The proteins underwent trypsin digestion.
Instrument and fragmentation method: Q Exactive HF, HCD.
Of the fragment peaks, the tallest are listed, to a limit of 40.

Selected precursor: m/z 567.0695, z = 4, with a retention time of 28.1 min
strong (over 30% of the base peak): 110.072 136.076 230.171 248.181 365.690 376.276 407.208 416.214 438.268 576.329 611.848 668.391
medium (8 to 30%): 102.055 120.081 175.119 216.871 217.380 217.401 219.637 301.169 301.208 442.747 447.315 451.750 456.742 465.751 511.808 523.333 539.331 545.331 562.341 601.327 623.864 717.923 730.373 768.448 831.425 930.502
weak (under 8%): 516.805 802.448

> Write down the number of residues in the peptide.
Number of residues: 13.

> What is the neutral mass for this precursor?
2264.249 Da, i.e. (m/z − 1.00728) × 4.

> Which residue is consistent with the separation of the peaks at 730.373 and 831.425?
Gap of 101.052 observed, consistent with residue mass 101.048 for threonine (T).

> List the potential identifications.
[TMT6plex]-AHYETVLAEC[Carbamidomethyl]EK[TMT6plex]K[TMT6plex] - very high

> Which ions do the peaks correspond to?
{"102.055": "immonium E", "110.072": "immonium H", "136.076": "immonium Y", "219.637": "b2++", "230.171": "tag ion", "301.169": "b3++", "301.208": "b1", "365.690": "b4++", "376.276": "y1", "407.208": "b5-H2O++", "416.214": "b5++", "438.268": "b2", "456.742": "b6-H2O++", "465.751": "b6++", "511.808": "y4++", "576.329": "y5++", "601.327": "b3", "611.848": "y6++", "668.391": "y7++", "717.923": "y8++", "730.373": "b4", "768.448": "y9++", "831.425": "b5"}

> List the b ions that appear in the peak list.
b1, b2, b3, b4, b5 and b6.

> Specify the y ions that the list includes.
y1, y4, y5, y6, y7, y8 and y9.

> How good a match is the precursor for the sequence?
The deviation from the calculated m/z of 567.0684 is +2.0 ppm.

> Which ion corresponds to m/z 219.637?
The ion b2++ accounts for m/z 219.637: the first 2 residues (AH), charge 2+.